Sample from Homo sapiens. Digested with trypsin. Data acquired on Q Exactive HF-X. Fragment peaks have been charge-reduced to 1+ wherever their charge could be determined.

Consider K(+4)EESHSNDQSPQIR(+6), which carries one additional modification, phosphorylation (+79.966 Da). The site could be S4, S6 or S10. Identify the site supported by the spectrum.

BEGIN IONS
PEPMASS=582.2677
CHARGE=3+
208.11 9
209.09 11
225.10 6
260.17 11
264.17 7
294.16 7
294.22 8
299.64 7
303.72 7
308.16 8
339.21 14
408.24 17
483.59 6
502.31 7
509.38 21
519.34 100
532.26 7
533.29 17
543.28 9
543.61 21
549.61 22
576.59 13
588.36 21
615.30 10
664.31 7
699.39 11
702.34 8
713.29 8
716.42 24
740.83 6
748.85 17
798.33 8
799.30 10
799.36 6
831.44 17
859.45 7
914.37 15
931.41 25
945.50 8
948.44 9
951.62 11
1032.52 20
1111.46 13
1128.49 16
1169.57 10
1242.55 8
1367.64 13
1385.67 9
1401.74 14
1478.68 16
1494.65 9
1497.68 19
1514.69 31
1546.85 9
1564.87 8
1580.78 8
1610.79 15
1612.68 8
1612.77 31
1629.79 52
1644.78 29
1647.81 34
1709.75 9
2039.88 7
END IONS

Result: site S10, K(+4)EESHSNDQS(ph)PQIR(+6). The evidence from b6 at 702.34 and b8 at 931.41 fits S10 and not S6. S10 fits b5 at 615.30, b6 at 702.34 and b8 at 931.41; the alternative, S4, fails to.

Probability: 99%
Peak assignments: internal SH 225.10, y4++ 260.17, y2 294.22, b5-NH3++ 299.64, b5++ 308.16, y4-NH3 502.31, y4 519.34, precursor-H3PO4+++ 549.61, precursor-NH3+++ 576.59, y5-H3PO4 588.36, b5 615.30, b6 702.34, y6-H3PO4 716.42, y13-NH3++ 798.33, b7-NH3 799.36, y7-H3PO4 831.44, b8-NH3 914.37, b8 931.41, y9-H3PO4 1032.52, b10-H3PO4 1128.49, y10-H3PO4 1169.57, y12-H3PO4 1385.67, y13-H3PO4 1514.69, y13 1612.68